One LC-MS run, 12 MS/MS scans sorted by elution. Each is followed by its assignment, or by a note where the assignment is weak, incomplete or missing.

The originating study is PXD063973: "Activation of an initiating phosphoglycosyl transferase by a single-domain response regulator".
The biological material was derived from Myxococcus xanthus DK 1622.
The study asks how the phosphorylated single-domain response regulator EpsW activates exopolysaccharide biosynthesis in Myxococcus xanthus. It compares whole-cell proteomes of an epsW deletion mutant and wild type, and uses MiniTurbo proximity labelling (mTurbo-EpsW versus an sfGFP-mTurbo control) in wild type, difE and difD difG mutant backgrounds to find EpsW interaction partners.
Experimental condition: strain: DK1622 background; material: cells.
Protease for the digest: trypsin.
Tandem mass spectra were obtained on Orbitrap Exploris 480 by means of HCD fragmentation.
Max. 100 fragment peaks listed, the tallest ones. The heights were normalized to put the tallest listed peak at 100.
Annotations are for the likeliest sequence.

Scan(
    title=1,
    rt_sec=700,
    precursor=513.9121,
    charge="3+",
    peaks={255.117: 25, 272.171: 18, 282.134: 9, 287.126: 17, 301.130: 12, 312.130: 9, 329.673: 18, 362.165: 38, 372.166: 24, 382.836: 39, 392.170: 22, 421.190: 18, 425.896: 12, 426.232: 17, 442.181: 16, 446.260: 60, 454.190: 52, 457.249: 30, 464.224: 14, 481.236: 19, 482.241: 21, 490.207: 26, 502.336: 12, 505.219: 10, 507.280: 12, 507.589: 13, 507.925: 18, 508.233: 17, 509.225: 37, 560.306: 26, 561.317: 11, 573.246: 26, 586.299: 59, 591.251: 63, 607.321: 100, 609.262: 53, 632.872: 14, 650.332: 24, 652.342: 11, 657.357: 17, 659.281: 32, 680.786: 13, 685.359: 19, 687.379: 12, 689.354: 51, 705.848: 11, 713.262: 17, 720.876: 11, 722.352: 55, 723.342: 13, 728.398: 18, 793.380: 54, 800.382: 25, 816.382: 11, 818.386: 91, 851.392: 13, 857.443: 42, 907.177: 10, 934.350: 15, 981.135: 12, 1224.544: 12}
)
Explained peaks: no assignments
Possible sequences: no confident match
Precursor neutral mass: 1538.714 Da

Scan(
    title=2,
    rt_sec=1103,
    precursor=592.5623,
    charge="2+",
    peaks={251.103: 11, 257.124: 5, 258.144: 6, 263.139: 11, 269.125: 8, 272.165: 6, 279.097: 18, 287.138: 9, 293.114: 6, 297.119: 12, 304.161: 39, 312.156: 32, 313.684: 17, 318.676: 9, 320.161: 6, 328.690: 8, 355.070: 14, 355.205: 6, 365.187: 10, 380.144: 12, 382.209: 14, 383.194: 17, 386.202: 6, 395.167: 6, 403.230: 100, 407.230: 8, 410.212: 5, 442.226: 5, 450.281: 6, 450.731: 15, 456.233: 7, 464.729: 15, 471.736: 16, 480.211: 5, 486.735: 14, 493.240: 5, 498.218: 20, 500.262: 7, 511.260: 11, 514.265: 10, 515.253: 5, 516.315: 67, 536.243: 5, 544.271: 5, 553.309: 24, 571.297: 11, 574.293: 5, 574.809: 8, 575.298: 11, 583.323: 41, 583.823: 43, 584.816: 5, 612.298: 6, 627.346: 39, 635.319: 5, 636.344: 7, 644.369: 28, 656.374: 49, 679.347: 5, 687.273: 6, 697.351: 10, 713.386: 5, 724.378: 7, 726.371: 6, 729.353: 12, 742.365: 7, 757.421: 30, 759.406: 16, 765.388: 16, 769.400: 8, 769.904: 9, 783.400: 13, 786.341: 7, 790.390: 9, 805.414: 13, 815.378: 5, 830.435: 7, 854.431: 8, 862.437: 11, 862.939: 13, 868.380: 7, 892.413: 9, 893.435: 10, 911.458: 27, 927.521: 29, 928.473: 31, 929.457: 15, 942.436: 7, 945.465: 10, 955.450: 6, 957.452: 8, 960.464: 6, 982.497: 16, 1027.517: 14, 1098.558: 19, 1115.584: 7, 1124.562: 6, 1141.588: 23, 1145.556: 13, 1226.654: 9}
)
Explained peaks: no assignments
Possible sequences: unassigned
Precursor neutral mass: 1183.110 Da

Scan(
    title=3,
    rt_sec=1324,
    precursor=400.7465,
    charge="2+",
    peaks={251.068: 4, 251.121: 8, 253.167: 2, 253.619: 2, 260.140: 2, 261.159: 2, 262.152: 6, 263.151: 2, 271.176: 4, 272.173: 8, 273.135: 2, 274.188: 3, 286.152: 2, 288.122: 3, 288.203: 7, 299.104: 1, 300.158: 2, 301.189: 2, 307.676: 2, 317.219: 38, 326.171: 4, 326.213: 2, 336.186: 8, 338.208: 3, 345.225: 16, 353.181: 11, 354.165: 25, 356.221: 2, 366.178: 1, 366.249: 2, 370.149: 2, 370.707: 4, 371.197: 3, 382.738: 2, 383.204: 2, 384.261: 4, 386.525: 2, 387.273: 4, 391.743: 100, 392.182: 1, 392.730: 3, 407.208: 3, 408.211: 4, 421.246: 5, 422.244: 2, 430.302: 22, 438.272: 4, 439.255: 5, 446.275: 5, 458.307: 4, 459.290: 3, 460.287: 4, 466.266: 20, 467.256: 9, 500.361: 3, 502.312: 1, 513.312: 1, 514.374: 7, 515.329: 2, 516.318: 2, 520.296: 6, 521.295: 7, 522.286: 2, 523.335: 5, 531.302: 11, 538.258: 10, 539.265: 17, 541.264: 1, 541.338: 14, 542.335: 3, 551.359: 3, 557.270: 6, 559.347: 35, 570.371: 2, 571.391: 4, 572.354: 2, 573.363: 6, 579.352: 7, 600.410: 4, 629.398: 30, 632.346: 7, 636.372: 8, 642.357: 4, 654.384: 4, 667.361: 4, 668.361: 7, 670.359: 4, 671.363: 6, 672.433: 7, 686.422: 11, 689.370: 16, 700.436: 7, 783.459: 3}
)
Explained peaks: 317.219 (y(3)), 430.302 (y(4)), 559.347 (y(5)), 672.433 (y(6)), 371.197 (b(3)), 654.384 (b(6)), 541.338 (y(5)-H2O), 271.176 (y(5)-H2O²⁺), 353.181 (b(3)-H2O), 354.165 (b(3)-NH3), 466.266 (b(4)-H2O), 467.256 (b(4)-NH3), 579.352 (b(5)-H2O), 636.372 (b(6)-H2O), 391.743 (precursor-H2O²⁺), 338.208 (int(LEL-H2O)), 356.221 (int(LEL))
Possible sequences:
#1 QLELLGK (0.80)
#2 none of these (0.20)
Precursor neutral mass: 799.478 Da
Probable second peptide in the scan: LGELLVR/2 at m/z 400.26, with 274.188 (y(2)), 300.158 (b(3)), 387.273 (y(3)), 500.361 (y(4)), 629.398 (y(5)), 686.422 (y(6))

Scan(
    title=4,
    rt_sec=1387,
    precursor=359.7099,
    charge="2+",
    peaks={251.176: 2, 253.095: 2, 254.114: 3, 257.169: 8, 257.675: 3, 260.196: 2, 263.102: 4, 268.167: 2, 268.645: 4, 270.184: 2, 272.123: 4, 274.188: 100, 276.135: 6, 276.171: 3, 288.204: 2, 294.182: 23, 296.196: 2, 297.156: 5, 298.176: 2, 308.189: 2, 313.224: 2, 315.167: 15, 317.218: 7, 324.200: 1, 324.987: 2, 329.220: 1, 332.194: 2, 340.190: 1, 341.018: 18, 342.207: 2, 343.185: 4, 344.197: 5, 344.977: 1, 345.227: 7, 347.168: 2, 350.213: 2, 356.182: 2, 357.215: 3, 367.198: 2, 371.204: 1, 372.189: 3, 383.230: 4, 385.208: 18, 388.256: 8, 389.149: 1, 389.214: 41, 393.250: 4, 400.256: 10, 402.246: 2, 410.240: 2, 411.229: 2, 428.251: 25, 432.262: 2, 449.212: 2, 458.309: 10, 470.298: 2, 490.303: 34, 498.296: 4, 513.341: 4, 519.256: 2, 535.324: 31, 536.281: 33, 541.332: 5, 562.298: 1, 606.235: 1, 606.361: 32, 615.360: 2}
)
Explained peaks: no assignments
Possible sequences: unknown
Precursor neutral mass: 717.405 Da
Part of the spectrum fits: AKDILFDVR/3 at m/z 359.54, with 274.188 (y(2)), 315.167 (b(3)), 389.214 (y(3)), 428.251 (b(4)), 536.281 (y(4)), 541.332 (b(5))

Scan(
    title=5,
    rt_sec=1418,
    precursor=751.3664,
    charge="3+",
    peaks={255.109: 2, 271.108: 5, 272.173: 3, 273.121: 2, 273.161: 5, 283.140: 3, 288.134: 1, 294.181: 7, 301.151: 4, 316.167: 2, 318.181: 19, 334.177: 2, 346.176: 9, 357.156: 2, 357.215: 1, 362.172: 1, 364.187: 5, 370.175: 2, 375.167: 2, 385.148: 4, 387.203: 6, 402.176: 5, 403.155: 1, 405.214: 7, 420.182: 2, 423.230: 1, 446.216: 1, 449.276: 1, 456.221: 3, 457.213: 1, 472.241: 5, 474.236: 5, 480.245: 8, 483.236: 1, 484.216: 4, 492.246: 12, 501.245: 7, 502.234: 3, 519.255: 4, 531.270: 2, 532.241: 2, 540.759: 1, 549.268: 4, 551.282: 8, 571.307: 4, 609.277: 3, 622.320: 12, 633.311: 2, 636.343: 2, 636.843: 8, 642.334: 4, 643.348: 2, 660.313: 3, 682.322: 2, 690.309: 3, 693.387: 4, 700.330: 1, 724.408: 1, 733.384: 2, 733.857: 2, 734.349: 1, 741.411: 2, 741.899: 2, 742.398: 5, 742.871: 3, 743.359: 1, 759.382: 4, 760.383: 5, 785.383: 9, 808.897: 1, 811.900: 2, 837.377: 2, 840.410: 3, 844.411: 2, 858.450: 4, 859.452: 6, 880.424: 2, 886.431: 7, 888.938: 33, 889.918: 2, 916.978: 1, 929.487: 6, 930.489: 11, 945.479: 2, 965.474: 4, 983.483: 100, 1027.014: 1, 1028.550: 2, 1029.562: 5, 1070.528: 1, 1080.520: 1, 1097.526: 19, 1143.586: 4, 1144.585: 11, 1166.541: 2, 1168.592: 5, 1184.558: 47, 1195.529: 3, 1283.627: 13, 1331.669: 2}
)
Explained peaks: no assignments
Possible sequences: no peptide assigned
Precursor neutral mass: 2251.077 Da
Part of the spectrum fits: DLKDVAVVEQMPR/2 at m/z 750.40, with 272.173 (y(2)), 357.215 (b(3)), 472.241 (b(4)), 531.270 (y(4)), 571.307 (b(5)), 660.313 (y(5)), 741.411 (b(7)), 759.382 (y(6)), 858.450 (y(7)), 929.487 (y(8)), 1028.550 (y(9)), 1143.586 (y(10))

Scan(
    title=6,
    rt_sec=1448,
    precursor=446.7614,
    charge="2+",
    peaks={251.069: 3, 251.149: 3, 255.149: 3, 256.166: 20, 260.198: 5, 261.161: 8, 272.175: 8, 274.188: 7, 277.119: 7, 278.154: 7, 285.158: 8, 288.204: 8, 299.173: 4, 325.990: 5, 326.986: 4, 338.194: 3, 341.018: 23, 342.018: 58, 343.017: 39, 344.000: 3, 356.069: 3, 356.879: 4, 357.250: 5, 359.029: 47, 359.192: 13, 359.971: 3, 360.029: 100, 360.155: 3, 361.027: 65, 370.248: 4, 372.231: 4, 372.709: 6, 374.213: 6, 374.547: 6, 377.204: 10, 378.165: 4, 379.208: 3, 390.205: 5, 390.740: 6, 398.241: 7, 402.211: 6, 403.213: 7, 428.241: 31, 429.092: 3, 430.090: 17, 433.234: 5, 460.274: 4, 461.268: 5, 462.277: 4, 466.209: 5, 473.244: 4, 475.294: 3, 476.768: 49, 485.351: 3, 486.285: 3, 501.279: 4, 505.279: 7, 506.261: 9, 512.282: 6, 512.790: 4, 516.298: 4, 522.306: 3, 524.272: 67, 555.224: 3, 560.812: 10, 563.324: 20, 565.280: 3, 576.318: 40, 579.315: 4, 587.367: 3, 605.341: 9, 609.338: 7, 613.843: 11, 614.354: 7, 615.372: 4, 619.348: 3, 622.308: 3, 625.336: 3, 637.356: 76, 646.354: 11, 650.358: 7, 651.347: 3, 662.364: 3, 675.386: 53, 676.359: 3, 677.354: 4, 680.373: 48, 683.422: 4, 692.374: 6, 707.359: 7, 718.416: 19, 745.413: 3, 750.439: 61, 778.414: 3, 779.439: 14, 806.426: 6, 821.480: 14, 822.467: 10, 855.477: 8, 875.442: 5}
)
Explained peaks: 377.204 (y(3)), 524.272 (y(4)), 637.356 (y(5)), 750.439 (y(6)), 821.480 (y(7)), 256.166 (b(3)), 359.192 (y(3)-H2O), 506.261 (y(4)-H2O), 619.348 (y(5)-H2O), 360.155 (int(FET-H2O)), 378.165 (int(FET)), 390.205 (int(LFE))
Possible sequences:
#1 AALLFETK (0.85)
#2 none of these (0.15)
Mods: none
Precursor neutral mass: 891.508 Da

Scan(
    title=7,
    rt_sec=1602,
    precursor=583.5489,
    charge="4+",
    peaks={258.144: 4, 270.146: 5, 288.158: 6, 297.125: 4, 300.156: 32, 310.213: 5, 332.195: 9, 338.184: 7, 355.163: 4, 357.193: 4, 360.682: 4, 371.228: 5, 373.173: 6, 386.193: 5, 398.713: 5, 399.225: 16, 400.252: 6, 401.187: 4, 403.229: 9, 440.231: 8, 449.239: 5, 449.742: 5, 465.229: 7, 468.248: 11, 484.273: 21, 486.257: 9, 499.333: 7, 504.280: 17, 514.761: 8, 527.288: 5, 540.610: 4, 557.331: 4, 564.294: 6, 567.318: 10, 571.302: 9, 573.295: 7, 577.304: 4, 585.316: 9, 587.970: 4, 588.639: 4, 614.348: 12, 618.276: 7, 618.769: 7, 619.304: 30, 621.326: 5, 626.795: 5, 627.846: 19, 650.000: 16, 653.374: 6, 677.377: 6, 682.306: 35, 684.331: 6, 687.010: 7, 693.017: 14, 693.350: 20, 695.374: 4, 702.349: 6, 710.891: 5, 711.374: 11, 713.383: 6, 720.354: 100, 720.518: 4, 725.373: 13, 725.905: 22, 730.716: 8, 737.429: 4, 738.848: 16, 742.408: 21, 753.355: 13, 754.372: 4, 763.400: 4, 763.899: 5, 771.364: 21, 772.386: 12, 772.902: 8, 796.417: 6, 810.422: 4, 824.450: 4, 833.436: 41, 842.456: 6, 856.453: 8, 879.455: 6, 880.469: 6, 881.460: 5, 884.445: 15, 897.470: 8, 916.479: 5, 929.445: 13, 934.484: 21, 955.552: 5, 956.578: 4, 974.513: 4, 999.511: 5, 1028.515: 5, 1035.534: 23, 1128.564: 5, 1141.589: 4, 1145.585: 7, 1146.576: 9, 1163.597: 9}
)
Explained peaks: 400.252 (y(4)), 499.333 (y(5)), 614.348 (y(6)), 742.408 (y(7)), 338.184 (b(3)), 618.276 (b(11)²⁺), 682.306 (b(12)²⁺), 738.848 (b(13)²⁺), 725.373 (y(7)-NH3)
Possible sequences:
#1 SIHPDNAEHYAQLLQDVGPVK (0.90)
Mods: none
Precursor neutral mass: 2330.166 Da
Probable second peptide in the scan: SVGELVQTTITDTAGQK/3 at m/z 583.31, with 332.195 (y(3)), 373.173 (b(4)), 403.229 (y(4)), 486.257 (b(5)), 504.280 (y(5)), 619.304 (y(6)), 713.383 (b(7)), 720.354 (y(7)), 833.436 (y(8)), 934.484 (y(9)), 1035.534 (y(10)), 1163.597 (y(11))

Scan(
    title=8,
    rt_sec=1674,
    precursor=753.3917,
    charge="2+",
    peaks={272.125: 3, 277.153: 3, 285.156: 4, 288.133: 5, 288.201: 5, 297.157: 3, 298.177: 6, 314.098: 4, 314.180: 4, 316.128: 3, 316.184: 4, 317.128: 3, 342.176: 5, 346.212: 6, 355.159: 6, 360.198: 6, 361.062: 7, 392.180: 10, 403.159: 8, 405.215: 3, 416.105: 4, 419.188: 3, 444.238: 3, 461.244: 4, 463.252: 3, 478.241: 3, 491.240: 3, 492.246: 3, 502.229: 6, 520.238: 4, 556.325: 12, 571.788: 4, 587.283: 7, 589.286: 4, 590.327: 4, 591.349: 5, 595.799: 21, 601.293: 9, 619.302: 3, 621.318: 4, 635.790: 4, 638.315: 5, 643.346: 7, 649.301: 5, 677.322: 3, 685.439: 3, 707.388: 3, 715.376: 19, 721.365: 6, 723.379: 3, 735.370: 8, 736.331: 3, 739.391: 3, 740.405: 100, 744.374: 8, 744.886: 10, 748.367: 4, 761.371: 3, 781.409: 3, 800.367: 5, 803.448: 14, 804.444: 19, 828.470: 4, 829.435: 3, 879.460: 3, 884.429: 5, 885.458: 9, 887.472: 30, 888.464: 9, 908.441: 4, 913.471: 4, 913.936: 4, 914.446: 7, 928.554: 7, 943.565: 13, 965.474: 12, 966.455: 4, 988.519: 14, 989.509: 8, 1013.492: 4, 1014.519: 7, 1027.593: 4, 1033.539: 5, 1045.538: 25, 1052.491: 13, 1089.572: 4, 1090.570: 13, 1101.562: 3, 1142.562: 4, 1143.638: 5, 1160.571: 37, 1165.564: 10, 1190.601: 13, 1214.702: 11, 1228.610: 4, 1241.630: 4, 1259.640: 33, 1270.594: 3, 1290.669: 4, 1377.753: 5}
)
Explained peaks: no assignments
Possible sequences: no confident match
Precursor neutral mass: 1504.769 Da

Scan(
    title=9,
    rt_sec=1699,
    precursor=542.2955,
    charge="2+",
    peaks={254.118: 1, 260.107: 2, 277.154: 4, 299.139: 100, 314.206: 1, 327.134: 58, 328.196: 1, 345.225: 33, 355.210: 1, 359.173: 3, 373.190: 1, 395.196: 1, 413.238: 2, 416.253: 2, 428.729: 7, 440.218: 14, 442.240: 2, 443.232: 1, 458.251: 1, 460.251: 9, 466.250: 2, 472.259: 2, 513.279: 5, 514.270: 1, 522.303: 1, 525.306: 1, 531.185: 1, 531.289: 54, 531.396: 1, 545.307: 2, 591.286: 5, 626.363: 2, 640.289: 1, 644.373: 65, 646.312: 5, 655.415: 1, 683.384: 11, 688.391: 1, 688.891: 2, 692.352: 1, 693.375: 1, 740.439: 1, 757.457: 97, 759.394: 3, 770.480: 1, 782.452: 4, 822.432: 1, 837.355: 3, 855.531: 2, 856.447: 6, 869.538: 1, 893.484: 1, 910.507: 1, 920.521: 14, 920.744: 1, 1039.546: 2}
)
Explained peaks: no assignments
Possible sequences: no reliable match
Precursor neutral mass: 1082.576 Da

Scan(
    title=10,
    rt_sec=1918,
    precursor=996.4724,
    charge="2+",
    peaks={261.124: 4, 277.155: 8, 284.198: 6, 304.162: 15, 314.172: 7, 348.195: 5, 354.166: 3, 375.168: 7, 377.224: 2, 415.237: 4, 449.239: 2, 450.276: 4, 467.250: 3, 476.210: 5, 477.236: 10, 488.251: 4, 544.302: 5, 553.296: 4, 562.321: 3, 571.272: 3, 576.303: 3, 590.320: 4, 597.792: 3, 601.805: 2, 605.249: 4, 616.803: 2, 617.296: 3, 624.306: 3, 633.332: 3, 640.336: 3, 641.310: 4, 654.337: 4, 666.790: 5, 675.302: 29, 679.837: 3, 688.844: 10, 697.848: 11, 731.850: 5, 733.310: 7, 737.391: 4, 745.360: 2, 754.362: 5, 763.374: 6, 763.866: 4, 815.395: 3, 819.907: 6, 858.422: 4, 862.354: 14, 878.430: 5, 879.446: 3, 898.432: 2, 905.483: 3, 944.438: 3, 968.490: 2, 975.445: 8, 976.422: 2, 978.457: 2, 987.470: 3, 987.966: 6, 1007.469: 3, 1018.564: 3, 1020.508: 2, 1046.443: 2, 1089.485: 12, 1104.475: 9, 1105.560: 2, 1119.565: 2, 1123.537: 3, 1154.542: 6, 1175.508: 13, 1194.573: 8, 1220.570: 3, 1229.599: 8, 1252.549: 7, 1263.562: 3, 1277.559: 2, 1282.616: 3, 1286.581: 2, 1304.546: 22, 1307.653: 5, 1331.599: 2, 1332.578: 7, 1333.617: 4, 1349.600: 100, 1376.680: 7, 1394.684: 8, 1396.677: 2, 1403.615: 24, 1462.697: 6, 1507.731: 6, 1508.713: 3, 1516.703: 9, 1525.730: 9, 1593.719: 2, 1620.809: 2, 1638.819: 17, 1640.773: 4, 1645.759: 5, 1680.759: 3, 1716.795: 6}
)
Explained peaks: no assignments
Possible sequences: no confident match
Precursor neutral mass: 1990.930 Da

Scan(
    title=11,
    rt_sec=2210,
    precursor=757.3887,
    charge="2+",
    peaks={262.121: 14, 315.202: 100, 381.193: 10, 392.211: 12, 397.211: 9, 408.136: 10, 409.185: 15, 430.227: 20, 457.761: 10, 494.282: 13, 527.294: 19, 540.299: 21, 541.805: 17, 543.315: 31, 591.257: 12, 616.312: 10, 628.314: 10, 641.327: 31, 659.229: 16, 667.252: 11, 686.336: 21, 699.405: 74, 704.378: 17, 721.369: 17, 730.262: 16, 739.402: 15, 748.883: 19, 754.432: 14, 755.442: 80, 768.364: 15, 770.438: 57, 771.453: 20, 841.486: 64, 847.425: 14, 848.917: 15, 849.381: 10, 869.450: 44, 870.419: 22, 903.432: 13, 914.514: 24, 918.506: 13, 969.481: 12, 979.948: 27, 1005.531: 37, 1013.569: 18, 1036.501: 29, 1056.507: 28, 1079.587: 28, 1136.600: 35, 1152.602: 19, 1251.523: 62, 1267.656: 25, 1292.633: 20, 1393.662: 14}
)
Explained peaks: no assignments
Possible sequences: no peptide assigned
Precursor neutral mass: 1512.763 Da

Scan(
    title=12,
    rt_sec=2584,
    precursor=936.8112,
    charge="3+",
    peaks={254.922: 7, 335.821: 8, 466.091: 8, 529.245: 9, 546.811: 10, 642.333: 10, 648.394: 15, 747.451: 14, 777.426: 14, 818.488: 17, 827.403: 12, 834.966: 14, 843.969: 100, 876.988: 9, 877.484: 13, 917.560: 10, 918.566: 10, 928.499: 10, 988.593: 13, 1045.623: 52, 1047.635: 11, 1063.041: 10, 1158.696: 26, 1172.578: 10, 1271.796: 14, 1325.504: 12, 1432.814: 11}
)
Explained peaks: no assignments
Possible sequences: no confident match
Precursor neutral mass: 2807.412 Da
Part of the spectrum fits: ANPGTC(cam)LLGAVAVGFLVGR/2 at m/z 936.51, with 747.451 (y(7)), 818.488 (y(8)), 827.403 (b(8)), 917.560 (y(9)), 988.593 (y(10)), 1158.696 (y(12))